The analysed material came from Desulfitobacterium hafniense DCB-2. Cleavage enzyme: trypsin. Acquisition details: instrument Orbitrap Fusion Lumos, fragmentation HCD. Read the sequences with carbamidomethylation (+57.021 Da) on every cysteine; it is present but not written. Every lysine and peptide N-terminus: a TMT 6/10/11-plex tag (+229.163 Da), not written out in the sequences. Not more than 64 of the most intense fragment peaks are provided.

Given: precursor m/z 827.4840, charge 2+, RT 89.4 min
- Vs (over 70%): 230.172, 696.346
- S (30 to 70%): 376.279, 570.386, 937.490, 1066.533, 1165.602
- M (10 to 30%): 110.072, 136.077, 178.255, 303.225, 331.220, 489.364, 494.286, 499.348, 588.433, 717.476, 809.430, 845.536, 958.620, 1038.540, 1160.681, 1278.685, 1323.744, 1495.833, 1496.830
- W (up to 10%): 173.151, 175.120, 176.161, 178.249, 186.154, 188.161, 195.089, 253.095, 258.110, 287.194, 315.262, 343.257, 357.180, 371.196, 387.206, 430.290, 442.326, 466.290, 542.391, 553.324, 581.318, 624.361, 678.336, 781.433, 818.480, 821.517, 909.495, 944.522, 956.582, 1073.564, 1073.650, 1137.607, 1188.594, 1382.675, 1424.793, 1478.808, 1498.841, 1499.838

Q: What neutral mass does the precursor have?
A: 1652.953 Da, from (m/z − 1.00728) × 2.

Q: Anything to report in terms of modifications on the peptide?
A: Negative.

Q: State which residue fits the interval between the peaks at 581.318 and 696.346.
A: For a gap of 115.028, the match is aspartate (D), with residue mass 115.027.

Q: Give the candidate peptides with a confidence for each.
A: TYSDIQEVIK - near certain

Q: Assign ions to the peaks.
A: 376.279 y1 | 489.364 y2 | 588.433 y3 | 717.476 y4 | 845.536 y5 | 958.620 y6 | 1073.650 y7 | 1160.681 y8 | 1323.744 y9 | 331.220 b1 | 494.286 b2 | 581.318 b3 | 696.346 b4 | 809.430 b5 | 937.490 b6 | 1066.533 b7 | 1165.602 b8 | 1278.685 b9 | 678.336 b4-H2O | 303.225 a1 | 466.290 a2 | 553.324 a3 | 781.433 a5 | 909.495 a6 | 1038.540 a7 | 1137.607 a8 | 818.480 precursor-H2O^2 | 258.110 int(QE) | 357.180 int(DIQ) | 371.196 int(IQE) | 136.077 immonium Y | 230.172 whole tag
Apparently also in the isolation window: LVGAPPGYIGHDEGGQLTEAIR (3+), giving 175.120 y1 | 442.326 b2 | 499.348 b3 | 570.386 b4 | 821.517 b7 | 944.522 y9 | 1073.564 y10 | 1188.594 y11 | 1382.675 y13